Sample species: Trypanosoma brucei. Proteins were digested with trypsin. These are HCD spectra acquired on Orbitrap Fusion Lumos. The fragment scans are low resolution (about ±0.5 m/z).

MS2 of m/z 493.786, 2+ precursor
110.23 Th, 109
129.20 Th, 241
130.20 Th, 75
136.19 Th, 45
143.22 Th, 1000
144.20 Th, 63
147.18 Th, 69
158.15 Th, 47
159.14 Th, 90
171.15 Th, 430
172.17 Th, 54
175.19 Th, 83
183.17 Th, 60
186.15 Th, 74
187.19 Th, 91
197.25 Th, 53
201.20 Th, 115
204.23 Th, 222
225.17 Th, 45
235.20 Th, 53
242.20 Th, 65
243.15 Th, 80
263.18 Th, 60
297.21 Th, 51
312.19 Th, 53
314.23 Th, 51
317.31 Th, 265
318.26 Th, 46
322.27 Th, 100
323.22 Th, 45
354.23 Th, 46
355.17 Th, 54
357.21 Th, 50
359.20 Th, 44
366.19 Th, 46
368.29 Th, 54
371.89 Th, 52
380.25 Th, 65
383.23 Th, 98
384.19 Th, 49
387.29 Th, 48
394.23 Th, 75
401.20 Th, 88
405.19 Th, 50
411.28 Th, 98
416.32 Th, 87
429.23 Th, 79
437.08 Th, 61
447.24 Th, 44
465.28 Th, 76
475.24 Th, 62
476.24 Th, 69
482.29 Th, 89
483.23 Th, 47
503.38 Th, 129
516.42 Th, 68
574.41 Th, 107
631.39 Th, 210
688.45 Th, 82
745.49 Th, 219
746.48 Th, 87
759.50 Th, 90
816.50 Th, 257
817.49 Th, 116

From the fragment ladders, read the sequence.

Precursor record: m/z 493.786 | charge 2+ | neutral mass 985.557 Da.

y-ion series, C-terminus onward, starting at 19.018 (water plus a proton):
y1 147.18: +128.16 = K/Q
y2 204.23: +57.05 = G
y3 317.31: +113.08 = L/I
y4 416.32: +99.01 = V
y5 503.38: +87.06 = S
y6 574.41: +71.03 = A
y7 688.45: +114.04 = N
y8 745.49: +57.04 = G
y9 816.50: +71.01 = A
How far from the last y ion to MH+? 170.06 = possibly A + V, or G + L/I (order not shown)

b ladder from the N-terminus, baseline proton = 1.007:
b2 171.15: +170.14 = possibly A + V, or G + L/I (order not shown)
b3 242.20: +71.05 = A

So far the sequence reads <gap 170.14>AGNASVLG(K/Q), with masses in place of the unread parts. Read L as L or I.

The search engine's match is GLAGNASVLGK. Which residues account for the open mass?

170.14: GL, 170.106 by calculation
Whole peptide: calculated 985.556 Da, measured 985.557.

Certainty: firm, 99%
Assigned peaks: a2 at 143.22, b2 at 171.15, y3 at 317.31, y9 at 816.50, y1-18 at 129.20, y2 at 204.23, y8 at 745.49, y5 at 503.38, y9 isotope at 817.49, y6 at 574.41, y2-17 at 187.19, y8 isotope at 746.48, y4 at 416.32, y7 at 688.45, y10^2 at 465.28, y2-18 at 186.15, y1 at 147.18, b3 at 242.20